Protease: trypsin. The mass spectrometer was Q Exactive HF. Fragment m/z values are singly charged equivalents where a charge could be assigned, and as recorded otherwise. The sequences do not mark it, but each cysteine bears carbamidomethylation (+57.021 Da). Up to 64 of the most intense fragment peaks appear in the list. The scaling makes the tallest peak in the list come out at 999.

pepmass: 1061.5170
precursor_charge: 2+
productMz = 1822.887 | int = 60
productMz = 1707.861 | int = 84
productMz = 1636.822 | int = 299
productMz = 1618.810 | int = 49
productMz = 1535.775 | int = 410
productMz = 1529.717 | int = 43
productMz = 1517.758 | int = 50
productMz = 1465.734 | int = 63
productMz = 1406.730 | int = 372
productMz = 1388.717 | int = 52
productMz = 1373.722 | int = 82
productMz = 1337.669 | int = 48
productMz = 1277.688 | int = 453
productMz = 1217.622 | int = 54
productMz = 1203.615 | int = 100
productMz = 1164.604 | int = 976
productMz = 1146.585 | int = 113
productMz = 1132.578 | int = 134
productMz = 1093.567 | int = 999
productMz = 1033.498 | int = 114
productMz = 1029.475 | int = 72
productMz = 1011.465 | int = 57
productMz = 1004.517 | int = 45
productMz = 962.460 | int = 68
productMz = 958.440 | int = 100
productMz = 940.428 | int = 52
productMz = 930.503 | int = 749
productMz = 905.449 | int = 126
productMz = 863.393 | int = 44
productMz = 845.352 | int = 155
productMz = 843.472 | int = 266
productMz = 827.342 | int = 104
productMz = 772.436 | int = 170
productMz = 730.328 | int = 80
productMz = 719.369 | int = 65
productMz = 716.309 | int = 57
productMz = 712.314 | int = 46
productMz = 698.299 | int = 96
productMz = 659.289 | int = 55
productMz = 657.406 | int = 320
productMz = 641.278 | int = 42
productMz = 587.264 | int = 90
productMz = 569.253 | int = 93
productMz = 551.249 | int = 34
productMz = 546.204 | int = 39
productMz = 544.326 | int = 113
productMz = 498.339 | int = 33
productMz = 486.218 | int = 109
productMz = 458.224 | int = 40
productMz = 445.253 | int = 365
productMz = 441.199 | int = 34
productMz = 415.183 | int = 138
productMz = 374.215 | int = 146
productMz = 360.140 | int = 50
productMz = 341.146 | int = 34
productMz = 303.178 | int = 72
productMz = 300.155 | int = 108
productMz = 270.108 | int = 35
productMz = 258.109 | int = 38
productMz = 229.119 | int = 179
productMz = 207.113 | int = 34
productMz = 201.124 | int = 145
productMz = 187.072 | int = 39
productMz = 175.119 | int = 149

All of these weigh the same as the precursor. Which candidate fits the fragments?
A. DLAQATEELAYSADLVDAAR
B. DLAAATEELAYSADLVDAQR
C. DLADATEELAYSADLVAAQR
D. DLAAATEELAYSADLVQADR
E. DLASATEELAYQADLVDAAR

C; DLADATEELAYSADLVAAQR.

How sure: 0.99
Assignments: y10 (1093.57), y11 (1164.60), y9 (930.50), y12 (1277.69), y14 (1535.78), y13 (1406.73), y4 (445.25), y6 (657.41), y15 (1636.82), y8 (843.47), b2 (229.12), y7 (772.44), b8 (845.35), y1 (175.12), y3 (374.22), a2 (201.12), b4 (415.18), y11-H2O (1146.59), y5 (544.33), b5 (486.22), b3 (300.16), b8-H2O (827.34), b9 (958.44), b7-H2O (698.30), b6-H2O (569.25), b6 (587.26), y16 (1707.86), b10 (1029.48), y2 (303.18), y17 (1822.89), b10-H2O (1011.47), b7 (716.31), y13-H2O (1388.72), b9-H2O (940.43), y14-H2O (1517.76), int TEE (360.14), y15-H2O (1618.81), a5 (458.22), int AD (187.07), int ADA (258.11)